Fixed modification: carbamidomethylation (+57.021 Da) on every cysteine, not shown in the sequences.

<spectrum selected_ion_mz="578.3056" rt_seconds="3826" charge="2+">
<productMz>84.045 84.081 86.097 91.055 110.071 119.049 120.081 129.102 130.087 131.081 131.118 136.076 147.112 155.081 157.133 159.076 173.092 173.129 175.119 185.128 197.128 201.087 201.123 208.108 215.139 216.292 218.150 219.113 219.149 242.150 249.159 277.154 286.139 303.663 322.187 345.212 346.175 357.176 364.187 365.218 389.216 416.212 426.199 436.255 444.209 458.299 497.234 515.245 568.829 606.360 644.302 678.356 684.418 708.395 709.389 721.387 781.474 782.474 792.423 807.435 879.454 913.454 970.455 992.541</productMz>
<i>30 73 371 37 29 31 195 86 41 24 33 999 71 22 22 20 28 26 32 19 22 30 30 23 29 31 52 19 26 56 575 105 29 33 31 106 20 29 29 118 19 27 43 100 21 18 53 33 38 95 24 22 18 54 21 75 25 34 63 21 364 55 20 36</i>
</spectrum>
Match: YLSADGLAFAK, firm
Modifications: none; Theoretical neutral mass: 1154.5972 Da; Precursor error: -0.5 ppm; Share of listed intensity explained: 77%; Species: Streptococcus mutans; Precursor neutral mass: 1154.597 Da; Residues whose order the peaks leave open: G6-L7
What each peak is: 136.08 [imm. Y]; 249.16 [a2]; 86.10 [imm. L/I]; 879.45 [y9]; 120.08 [imm. F]; 365.22 [y3]; 277.15 [b2]; 436.26 [y4]; 606.36 [y6]; 129.10 [y1-H2O]; 721.39 [y7]; 84.08 [imm. K-NH3]; 147.11 [y1]; 792.42 [y8]; 242.15 [internal GLA]; 218.15 [y2]; 130.09 [y1-NH3]; 992.54 [y10]; 201.12 [y2-NH3]; 286.14 [internal DGL]; 364.19 [b3]; 357.18 [internal ADGL]; 131.08 [internal SA-CO]; 157.13 [internal LA-CO]; 159.08 [internal SA]; 346.18 [b3-H2O]; 185.13 [internal LA]; 389.22 [internal GLAF]; 219.11 [internal AF]

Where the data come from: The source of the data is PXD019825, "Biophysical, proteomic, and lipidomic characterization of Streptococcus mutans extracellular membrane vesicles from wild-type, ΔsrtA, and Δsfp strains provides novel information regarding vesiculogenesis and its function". The sample is from Streptococcus mutans serotype C. Sample conditions: material: cytoplasmic membrane; medium: Terleckyj defined medium; genotype: wild type. Enzyme: trypsin. Measured on Q Exactive HF.